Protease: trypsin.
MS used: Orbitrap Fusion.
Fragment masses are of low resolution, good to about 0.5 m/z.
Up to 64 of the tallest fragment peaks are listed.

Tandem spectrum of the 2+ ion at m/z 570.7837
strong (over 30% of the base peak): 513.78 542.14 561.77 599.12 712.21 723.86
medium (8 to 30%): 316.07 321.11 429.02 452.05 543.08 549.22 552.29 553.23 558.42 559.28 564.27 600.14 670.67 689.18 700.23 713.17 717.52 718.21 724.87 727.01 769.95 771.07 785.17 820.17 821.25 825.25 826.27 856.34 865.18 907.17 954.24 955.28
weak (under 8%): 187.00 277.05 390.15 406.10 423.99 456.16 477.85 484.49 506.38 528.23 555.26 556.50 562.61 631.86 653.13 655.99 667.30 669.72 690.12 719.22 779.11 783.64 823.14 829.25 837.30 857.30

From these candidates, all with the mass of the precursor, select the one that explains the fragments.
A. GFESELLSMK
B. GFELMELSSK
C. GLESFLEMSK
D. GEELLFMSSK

Final answer: D, GEELLFMSSK.

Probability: 99%
Ion assignments: 321.11 [y3], 452.05 [y4], 599.12 [y5], 712.21 [y6], 825.25 [y7], 954.24 [y8], 187.00 [b2], 316.07 [b3], 429.02 [b4], 542.14 [b5], 689.18 [b6], 820.17 [b7], 907.17 [b8], 561.77 [p-H2O++], 543.08 [b5 13C], 600.14 [y5 13C], 690.12 [b6 13C], 713.17 [y6 13C], 821.25 [b7 13C], 826.27 [y7 13C], 955.28 [y8 13C]